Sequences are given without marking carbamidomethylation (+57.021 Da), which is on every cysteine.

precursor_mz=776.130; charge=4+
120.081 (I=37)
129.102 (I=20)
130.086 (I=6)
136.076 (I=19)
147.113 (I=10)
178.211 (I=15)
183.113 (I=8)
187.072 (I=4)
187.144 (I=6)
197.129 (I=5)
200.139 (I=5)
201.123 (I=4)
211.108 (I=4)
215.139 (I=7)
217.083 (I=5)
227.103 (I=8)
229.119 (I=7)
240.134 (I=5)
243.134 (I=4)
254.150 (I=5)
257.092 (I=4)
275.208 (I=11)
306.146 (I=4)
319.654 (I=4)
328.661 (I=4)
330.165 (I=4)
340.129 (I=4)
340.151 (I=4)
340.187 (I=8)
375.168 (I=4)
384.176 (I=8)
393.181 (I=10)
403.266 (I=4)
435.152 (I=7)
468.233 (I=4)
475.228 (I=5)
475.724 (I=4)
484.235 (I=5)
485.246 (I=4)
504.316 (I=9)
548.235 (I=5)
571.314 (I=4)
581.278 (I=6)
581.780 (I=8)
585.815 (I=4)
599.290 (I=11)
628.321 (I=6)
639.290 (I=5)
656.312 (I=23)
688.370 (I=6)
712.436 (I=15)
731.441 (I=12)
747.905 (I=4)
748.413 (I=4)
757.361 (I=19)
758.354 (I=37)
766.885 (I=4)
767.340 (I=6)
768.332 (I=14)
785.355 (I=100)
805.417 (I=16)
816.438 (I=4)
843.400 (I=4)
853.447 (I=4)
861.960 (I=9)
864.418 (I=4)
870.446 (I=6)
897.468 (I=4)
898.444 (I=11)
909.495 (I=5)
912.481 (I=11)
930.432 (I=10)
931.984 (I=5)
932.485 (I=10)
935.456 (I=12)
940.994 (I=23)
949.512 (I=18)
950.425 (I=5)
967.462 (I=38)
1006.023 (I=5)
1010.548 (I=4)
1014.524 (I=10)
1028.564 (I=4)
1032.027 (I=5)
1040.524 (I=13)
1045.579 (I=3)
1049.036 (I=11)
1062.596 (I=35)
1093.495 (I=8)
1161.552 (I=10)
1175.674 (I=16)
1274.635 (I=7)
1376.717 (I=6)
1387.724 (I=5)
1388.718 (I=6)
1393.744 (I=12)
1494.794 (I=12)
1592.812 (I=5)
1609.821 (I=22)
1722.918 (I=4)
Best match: unidentified

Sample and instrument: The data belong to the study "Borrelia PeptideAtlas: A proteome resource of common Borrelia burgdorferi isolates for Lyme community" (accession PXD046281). organism=Borreliella burgdorferi. The sample: run type: fraction series; strain: B31-5A4; extract: total proteome, high pH reversed-phase fractionation; fraction: fraction 2.